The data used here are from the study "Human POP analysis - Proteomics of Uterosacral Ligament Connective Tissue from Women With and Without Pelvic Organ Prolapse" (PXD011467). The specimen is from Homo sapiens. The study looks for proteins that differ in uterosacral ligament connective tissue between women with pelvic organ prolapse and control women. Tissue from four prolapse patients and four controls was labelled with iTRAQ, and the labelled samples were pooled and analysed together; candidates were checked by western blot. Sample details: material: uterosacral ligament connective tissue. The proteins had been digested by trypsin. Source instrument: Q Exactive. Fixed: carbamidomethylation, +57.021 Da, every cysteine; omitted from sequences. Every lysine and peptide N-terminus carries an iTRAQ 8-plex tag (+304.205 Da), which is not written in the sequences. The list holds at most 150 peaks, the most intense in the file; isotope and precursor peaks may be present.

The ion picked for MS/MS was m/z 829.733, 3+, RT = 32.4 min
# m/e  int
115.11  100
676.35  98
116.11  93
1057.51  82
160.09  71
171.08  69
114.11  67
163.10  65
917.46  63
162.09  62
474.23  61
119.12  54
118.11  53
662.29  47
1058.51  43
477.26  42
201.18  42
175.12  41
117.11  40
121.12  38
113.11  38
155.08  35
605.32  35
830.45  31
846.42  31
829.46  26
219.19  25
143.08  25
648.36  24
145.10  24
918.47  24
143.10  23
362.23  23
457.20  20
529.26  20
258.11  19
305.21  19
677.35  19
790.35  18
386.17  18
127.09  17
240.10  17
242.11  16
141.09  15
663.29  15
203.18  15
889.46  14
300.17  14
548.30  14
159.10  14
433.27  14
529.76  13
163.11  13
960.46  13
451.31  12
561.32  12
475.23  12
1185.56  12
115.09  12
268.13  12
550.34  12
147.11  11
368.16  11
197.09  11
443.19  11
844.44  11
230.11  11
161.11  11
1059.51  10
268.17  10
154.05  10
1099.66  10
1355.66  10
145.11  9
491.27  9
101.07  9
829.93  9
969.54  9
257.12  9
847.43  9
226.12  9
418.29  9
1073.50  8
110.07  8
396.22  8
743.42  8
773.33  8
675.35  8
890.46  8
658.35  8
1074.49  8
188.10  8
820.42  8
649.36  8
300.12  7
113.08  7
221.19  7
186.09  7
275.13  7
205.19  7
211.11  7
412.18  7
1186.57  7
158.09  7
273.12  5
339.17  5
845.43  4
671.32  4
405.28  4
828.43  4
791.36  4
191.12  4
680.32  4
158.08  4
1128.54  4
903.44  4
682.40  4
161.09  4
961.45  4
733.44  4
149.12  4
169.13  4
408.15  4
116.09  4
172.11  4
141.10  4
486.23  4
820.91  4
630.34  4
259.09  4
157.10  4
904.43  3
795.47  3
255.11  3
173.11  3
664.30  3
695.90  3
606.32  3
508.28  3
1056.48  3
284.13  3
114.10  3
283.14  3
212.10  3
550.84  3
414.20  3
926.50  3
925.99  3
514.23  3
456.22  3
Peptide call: GDAGAP(ox)GAP(ox)GSQGAPGLQGMP(ox)GER
Estimated confidence: 0.75
Also possible: something unlisted (prob. 0.25)
Fragment annotation: 101.07 is Imm-Q, 113.11 is reporter, 114.10 is reporter, 114.11 is reporter, 115.11 is reporter, 116.11 is reporter, 117.11 is reporter, 118.11 is reporter, 119.12 is reporter, 121.12 is reporter, 158.09 is y1-NH3, 175.12 is y1, 226.12 is internal-GAP, 240.10 is internal-P(ox)GS-H2O, 242.11 is internal-GAP(ox), 255.11 is internal-GSQ-H2O, 257.12 is internal-QGA, 258.11 is internal-P(ox)GS, 268.17 is internal-PGL, 273.12 is internal-GSQ, 283.14 is internal-GAPG, 300.12 is internal-P(ox)GE, 305.21 is cleaved tag, 362.23 is b1, 386.17 is internal-P(ox)GSQ, 396.22 is internal-PGLQ, 412.18 is internal-P(ox)GAP(ox)G, 443.19 is internal-P(ox)GSQG, 456.22 is y4-H2O, 457.20 is y4-NH3, 474.23 is y4, 475.23 is y4 M+1, 477.26 is b2, 529.26 is y10++, 529.76 is y10++ M+1, 548.30 is b3, 605.32 is b4, 648.36 is a5, 658.35 is b5-H2O, 662.29 is y6, 663.29 is y6 M+1, 664.30 is y6 M+2, 676.35 is b5, 677.35 is b5 M+1, 773.33 is y7-NH3, 790.35 is y7, 791.36 is y7 M+1, 846.42 is b7, 847.43 is b7 M+1, 889.46 is a8, 890.46 is a8 M+1, 903.44 is y8, 917.46 is b8, 918.47 is b8 M+1, 960.46 is y9, 961.45 is y9 M+1, 1057.51 is y10, 1058.51 is y10 M+1, 1059.51 is y10 M+2, 1128.54 is y11, 1185.56 is y12, 1186.57 is y12 M+1